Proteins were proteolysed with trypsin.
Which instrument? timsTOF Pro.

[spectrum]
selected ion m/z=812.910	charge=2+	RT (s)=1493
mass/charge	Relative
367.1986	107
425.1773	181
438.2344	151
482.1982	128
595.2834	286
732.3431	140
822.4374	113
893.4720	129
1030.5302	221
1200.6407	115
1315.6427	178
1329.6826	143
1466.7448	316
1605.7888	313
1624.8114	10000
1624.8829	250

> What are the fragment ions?
367.1986 is y3 | 425.1773 is b4 | 438.2344 is y4 | 482.1982 is b5 | 595.2834 is b6 | 732.3431 is b7 | 822.4374 is y8 | 893.4720 is y9 | 1030.5302 is y10 | 1200.6407 is y12 | 1315.6427 is b14 | 1329.6826 is y13 | 1466.7448 is y14 | 1624.8114 is precursor

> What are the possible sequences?
ASHEGIHAAEAIAGYK
Match confidence: 99%

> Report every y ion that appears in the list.
y3, y4, y8, y9, y10, y12, y13 and y14.

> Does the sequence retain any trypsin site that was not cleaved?
No missed sites.